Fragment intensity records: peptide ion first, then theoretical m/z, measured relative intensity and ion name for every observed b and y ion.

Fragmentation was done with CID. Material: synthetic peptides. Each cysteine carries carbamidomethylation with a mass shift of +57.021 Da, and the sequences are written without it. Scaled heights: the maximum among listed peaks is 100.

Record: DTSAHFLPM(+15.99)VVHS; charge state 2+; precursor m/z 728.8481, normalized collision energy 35
<pre>
1) 217.082	1 (b(2))
2) 243.109	17 (y(2))
3) 304.114	1 (b(3))
4) 330.143	1 (b(6)²⁺)
5) 342.177	6 (y(3))
6) 343.171	1 (y(6)²⁺)
7) 375.151	1 (b(4))
8) 399.713	1 (y(7)²⁺)
9) 435.211	1 (b(8)²⁺)
10) 441.246	3 (y(4))
11) 473.247	1 (y(8)²⁺)
12) 508.729	4 (b(9)²⁺)
13) 512.210	26 (b(5))
14) 541.776	34 (y(9)²⁺)
15) 558.263	9 (b(10)²⁺)
16) 577.295	8 (y(10)²⁺)
17) 588.281	3 (y(5))
18) 607.797	7 (b(11)²⁺)
19) 620.811	24 (y(11)²⁺)
20) 659.278	44 (b(6))
21) 671.335	53 (y(12)²⁺)
22) 676.327	98 (b(12)²⁺)
23) 685.334	100 (y(6))
24) 772.362	81 (b(7))
25) 798.418	41 (y(7))
26) 869.415	2 (b(8))
27) 945.486	45 (y(8))
28) 1016.451	7 (b(9))
29) 1082.545	12 (y(9))
30) 1115.519	21 (b(10))
31) 1153.582	1 (y(10))
32) 1214.587	72 (b(11))
33) 1240.614	1 (y(11))
34) 1351.646	1 (b(12))
</pre>

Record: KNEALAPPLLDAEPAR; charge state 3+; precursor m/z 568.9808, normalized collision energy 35
<pre>
1) 172.108	1 (y(3)²⁺)
2) 175.119	1 (y(1))
3) 236.629	1 (y(4)²⁺)
4) 243.145	1 (b(2))
5) 246.156	1 (y(2))
6) 272.148	1 (y(5)²⁺)
7) 278.658	1 (b(5)²⁺)
8) 314.177	1 (b(6)²⁺)
9) 329.661	1 (y(6)²⁺)
10) 343.209	24 (y(3))
11) 362.703	3 (b(7)²⁺)
12) 372.188	1 (b(3))
13) 386.203	12 (y(7)²⁺)
14) 411.229	6 (b(8)²⁺)
15) 442.745	1 (y(8)²⁺)
16) 443.225	1 (b(4))
17) 467.771	11 (b(9)²⁺)
18) 472.251	24 (y(4))
19) 491.272	3 (y(9)²⁺)
20) 524.313	35 (b(10)²⁺)
21) 539.798	100 (y(10)²⁺)
22) 543.289	21 (y(5))
23) 556.309	17 (b(5))
24) 617.346	36 (b(12)²⁺)
25) 627.346	59 (b(6))
26) 631.859	1 (y(12)²⁺)
27) 658.315	48 (y(6))
28) 681.867	32 (b(13)²⁺)
29) 724.399	2 (b(7))
30) 730.393	1 (b(14)²⁺)
31) 731.899	1 (y(14)²⁺)
32) 771.400	16 (y(7))
33) 821.452	1 (b(8))
34) 884.484	2 (y(8))
35) 934.536	14 (b(9))
36) 981.536	5 (y(9))
37) 1047.620	1 (b(10))
38) 1078.589	1 (y(10))
39) 1149.626	1 (y(11))
40) 1162.647	1 (b(11))
41) 1233.684	1 (b(12))
42) 1362.726	1 (b(13))
</pre>

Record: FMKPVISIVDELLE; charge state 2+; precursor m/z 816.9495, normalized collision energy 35
<pre>
1) 261.145	5 (y(2))
2) 279.116	1 (b(2))
3) 374.229	4 (y(3))
4) 402.228	2 (b(7)²⁺)
5) 407.211	1 (b(3))
6) 503.271	3 (y(4))
7) 504.264	3 (b(4))
8) 508.304	2 (b(9)²⁺)
9) 603.332	2 (b(5))
10) 618.298	4 (y(5))
11) 630.339	19 (b(11)²⁺)
12) 686.881	62 (b(12)²⁺)
13) 716.416	6 (b(6))
14) 717.367	10 (y(6))
15) 743.415	100 (y(13)²⁺)
16) 743.423	100 (b(13)²⁺)
17) 803.448	16 (b(7))
18) 830.451	4 (y(7))
19) 916.532	15 (b(8))
20) 917.483	8 (y(8))
21) 1015.601	12 (b(9))
22) 1030.567	8 (y(9))
23) 1129.635	2 (y(10))
24) 1130.628	4 (b(10))
25) 1226.688	1 (y(11))
26) 1259.670	8 (b(11))
27) 1354.783	2 (y(12))
28) 1372.755	12 (b(12))
29) 1485.823	2 (y(13))
30) 1485.839	2 (b(13))
</pre>

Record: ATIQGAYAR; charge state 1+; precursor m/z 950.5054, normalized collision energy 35
<pre>
1) 286.176	2 (b(3))
2) 409.219	37 (y(3))
3) 414.235	28 (b(4))
4) 471.256	33 (b(5))
5) 480.257	39 (y(4))
6) 537.278	100 (y(5))
7) 542.293	56 (b(6))
8) 665.337	64 (y(6))
9) 705.357	50 (b(7))
10) 776.394	30 (b(8))
11) 778.421	84 (y(7))
12) 879.468	29 (y(8))
</pre>

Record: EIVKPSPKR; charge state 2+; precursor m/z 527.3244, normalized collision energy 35
<pre>
1) 175.119	17 (y(1))
2) 243.134	12 (b(2))
3) 244.153	4 (y(4)²⁺)
4) 284.179	4 (b(5)²⁺)
5) 292.679	3 (y(5)²⁺)
6) 303.214	2 (y(2))
7) 327.695	4 (b(6)²⁺)
8) 342.202	7 (b(3))
9) 356.727	10 (y(6)²⁺)
10) 376.221	3 (b(7)²⁺)
11) 400.267	7 (y(3))
12) 406.261	17 (y(7)²⁺)
13) 440.269	3 (b(8)²⁺)
14) 462.803	10 (y(8)²⁺)
15) 470.297	8 (b(4))
16) 487.299	14 (y(4))
17) 567.350	4 (b(5))
18) 584.352	100 (y(5))
19) 654.382	4 (b(6))
20) 712.446	14 (y(6))
21) 751.435	2 (b(7))
22) 811.515	14 (y(7))
23) 879.530	14 (b(8))
24) 924.599	1 (y(8))
</pre>

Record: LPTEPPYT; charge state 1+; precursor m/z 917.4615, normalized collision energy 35
<pre>
1) 283.129	1 (y(2))
2) 312.192	1 (b(3))
3) 380.182	5 (y(3))
4) 441.234	3 (b(4))
5) 477.234	100 (y(4))
6) 538.287	3 (b(5))
7) 606.277	1 (y(5))
8) 635.340	1 (b(6))
9) 707.325	1 (y(6))
10) 798.403	18 (b(7))
11) 804.377	5 (y(7))
</pre>